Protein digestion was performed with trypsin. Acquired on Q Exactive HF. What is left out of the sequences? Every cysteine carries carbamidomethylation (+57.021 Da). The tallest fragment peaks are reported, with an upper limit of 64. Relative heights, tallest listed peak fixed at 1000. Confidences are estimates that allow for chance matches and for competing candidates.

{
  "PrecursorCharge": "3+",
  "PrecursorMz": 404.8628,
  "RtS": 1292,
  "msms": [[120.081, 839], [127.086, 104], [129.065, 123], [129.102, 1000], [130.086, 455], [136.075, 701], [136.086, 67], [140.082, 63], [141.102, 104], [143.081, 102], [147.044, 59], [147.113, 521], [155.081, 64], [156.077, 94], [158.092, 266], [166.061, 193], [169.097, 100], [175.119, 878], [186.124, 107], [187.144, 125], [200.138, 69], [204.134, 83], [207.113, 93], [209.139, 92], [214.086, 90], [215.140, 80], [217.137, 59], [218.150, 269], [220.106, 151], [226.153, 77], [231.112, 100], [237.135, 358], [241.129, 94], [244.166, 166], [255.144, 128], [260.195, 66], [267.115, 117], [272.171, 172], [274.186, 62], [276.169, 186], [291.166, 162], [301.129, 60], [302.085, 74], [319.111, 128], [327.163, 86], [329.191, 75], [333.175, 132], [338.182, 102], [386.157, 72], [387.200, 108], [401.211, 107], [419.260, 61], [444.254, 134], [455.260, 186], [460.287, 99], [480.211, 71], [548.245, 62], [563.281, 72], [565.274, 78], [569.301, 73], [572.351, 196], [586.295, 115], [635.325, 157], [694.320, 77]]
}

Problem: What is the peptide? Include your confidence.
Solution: KPATGMFM[Oxidation]DAK [0.98]

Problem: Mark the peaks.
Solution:
  129.102 y1-H2O
  120.081 imm F
  147.113 y1
  130.086 y1-NH3
  218.150 y2
  455.260 b5
  333.175 y3
  586.295 b6
  327.163 internal-PATG
  694.320 y6-CH4SO
  226.153 b2
  563.281 y5-CH4SO
  480.211 y4
  200.138 y2-H2O

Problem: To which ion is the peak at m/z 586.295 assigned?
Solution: That peak, m/z 586.295, is b6: the first 6 residues (KPATGM), charge 1+.

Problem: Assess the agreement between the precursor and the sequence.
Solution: Calculated m/z: 404.8632; error: -1.1 ppm.

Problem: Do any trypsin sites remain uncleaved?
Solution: Missed cleavages: none.

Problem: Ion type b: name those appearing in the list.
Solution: b2, b5 and b6.